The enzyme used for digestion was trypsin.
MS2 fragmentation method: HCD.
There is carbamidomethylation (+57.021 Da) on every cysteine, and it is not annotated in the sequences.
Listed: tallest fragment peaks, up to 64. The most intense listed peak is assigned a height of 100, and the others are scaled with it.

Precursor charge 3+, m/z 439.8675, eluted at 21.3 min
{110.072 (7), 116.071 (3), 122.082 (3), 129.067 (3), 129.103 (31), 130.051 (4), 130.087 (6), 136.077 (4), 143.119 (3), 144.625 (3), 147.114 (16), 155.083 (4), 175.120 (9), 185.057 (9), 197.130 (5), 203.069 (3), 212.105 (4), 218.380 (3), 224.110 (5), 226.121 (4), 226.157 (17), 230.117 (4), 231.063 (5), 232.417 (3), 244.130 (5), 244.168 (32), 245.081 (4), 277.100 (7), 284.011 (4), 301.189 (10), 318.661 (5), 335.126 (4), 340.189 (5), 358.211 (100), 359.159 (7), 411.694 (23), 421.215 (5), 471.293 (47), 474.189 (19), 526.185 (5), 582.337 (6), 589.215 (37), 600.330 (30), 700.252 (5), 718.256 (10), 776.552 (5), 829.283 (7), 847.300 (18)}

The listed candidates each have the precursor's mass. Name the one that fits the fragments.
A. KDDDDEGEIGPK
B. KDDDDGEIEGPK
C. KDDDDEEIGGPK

The answer is C, KDDDDEEIGGPK. Compare the matched b and y ions: 9 for A, 7 for B and 12 for C.

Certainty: very high
What each peak is:
147.114 y1
244.168 y2
301.189 y3
358.211 y4
471.293 y5
600.330 y6
244.130 b2
359.159 b3
474.189 b4
589.215 b5
718.256 b6
847.300 b7
129.103 y1-H2O
130.087 y1-NH3
226.157 y2-H2O
582.337 y6-H2O
226.121 b2-H2O
700.252 b6-H2O
829.283 b7-H2O
155.083 GP internal
203.069 DD-CO internal
212.105 GGP internal
231.063 DD internal